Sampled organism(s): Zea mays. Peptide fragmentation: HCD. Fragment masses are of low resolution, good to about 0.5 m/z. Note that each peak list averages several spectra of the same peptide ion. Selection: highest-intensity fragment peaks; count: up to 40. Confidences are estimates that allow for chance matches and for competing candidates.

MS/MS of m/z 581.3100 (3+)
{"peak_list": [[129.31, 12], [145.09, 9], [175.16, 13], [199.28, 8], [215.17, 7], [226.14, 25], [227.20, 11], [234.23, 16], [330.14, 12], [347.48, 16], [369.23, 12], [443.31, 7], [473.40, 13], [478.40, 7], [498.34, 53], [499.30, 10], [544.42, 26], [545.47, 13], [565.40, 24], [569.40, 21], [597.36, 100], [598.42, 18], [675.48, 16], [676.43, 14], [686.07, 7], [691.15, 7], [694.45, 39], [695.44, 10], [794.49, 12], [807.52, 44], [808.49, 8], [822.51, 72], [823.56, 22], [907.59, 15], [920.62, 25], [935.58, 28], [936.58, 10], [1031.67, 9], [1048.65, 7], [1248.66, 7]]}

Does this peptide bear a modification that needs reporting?
None.

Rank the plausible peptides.
1) RPDEVPQLLESMLSK	secure, 99%

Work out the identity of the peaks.
| m/z | ion |
|---|---|
| 234.23 | y2+ |
| 369.23 | b3+ |
| 478.40 | y4+ |
| 498.34 | b4+ |
| 499.30 | b4+ isotope |
| 565.40 | y5+ |
| 569.40 | a5+ |
| 597.36 | b5+ |
| 598.42 | b5+ isotope |
| 694.45 | y6+ or b6+ |
| 807.52 | y7+ |
| 808.49 | y7+ isotope |
| 822.51 | b7+ |
| 823.56 | b7+ isotope |
| 920.62 | y8+ |
| 935.58 | b8+ |
| 936.58 | b8+ isotope |
| 1031.67 | y9-NH3+ or b9-NH3+ |

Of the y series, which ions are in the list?
y2, y4, y5, y7 and y8.

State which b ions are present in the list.
b3, b4, b5, b7 and b8.